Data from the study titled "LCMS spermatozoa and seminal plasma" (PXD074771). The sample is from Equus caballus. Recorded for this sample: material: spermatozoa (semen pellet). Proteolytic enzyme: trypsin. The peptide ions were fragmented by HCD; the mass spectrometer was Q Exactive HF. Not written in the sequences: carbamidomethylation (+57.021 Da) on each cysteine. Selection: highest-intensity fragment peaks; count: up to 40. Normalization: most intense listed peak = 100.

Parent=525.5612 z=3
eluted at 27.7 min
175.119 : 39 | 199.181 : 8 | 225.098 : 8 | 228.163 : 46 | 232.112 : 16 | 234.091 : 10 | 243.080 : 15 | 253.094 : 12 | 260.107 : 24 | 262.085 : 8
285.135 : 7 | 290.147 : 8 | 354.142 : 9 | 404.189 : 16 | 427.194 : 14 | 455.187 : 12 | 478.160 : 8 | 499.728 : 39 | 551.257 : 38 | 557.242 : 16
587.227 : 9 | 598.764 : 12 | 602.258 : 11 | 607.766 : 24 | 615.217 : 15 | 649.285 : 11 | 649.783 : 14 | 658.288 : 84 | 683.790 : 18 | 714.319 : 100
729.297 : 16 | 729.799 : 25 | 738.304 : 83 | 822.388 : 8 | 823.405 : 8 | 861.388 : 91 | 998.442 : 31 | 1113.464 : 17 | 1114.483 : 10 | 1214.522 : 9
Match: VCTTDHFYFNDR
Conf.: confident
Monoisotopic mass: 1573.6620 Da
Precursor mass error: -0.1 ppm
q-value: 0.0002
Species: Equus caballus
Observed mass: 1573.662 Da
Residues the ladder does not order: none
Annotation:
mz,ion
175.119,y1
225.098,DH-CO internal
232.112,a2
234.091,CT-CO internal
253.094,DH internal
260.107,b2
262.085,CT internal
285.135,HF internal
290.147,y2
354.142,TDH internal
404.189,y3
455.187,TTDH internal
478.160,CTTD internal
499.728,y7^2
551.257,y4
557.242,y8^2
598.764,y9-H2O^2
607.766,y9^2
649.285,y10-H2O^2
649.783,y10-H2O^2 13C
658.288,y10^2
714.319,y5
729.297,y11-H2O^2
729.799,y11-H2O^2 13C
738.304,y11^2
861.388,y6
998.442,y7
1214.522,y9